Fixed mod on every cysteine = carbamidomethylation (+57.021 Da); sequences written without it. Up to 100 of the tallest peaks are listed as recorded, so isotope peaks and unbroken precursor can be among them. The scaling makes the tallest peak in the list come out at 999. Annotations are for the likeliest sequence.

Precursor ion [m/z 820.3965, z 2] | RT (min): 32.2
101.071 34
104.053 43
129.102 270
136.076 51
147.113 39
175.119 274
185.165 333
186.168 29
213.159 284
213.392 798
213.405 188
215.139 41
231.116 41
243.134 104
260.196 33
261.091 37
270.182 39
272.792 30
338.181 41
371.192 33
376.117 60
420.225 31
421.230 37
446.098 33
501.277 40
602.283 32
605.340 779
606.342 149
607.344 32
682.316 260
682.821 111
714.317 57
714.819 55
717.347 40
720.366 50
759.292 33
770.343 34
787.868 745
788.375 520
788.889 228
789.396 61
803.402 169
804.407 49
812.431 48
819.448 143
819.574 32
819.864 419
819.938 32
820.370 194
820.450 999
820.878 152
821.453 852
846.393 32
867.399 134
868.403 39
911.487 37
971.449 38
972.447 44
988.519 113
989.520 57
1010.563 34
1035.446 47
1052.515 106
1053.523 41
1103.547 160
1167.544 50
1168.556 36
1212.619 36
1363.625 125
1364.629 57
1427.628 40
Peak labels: 175.119 [y1]; 338.181 [y2]; 605.340 [y5]; 720.366 [y6]; 867.399 [y7]; 1052.515 [y9]; 1167.544 [y10]; 1427.628 [y12]; 714.317 [y12++]; 213.159 [b2]; 1035.446 [b9]; 803.402 [y7-CH4SO]; 988.519 [y9-CH4SO]; 1103.547 [y10-CH4SO]; 1363.625 [y12-CH4SO]; 682.316 [y12-CH4SO++]; 971.449 [b9-CH4SO]; 185.165 [a2]; 376.117 [internal-MED]; 104.053 [immonium M]; 136.076 [immonium Y]; 186.168 [a2 isotope]; 606.342 [y5 isotope]; 607.344 [y5 2nd isotope]; 682.821 [y12-CH4SO++ isotope]; 714.819 [y12++ isotope]; 804.407 [y7-CH4SO isotope]; 868.403 [y7 isotope]; 972.447 [b9-CH4SO isotope]; 989.520 [y9-CH4SO isotope]; 1053.523 [y9 isotope]; 1168.556 [y10 isotope]; 1364.629 [y12-CH4SO isotope]
Hits: {"LVMEDGKM[Oxidation]DPVAYR": 0.99}
Mods: oxidation on M8
Molecular formula: C70H114N18O23S2
Monoisotopic mass: 1638.7746 Da
Precursor error: +2.4 ppm
Share of listed intensity explained: 37%
Cleavages seen: 8 of 13
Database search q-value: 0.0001
Source protein: Glutamine--tRNA ligase (QARS1, P47897)
Protein positions: 406-419

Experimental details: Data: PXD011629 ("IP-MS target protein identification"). The proteins underwent trypsin digestion. Peptides were fragmented with HCD.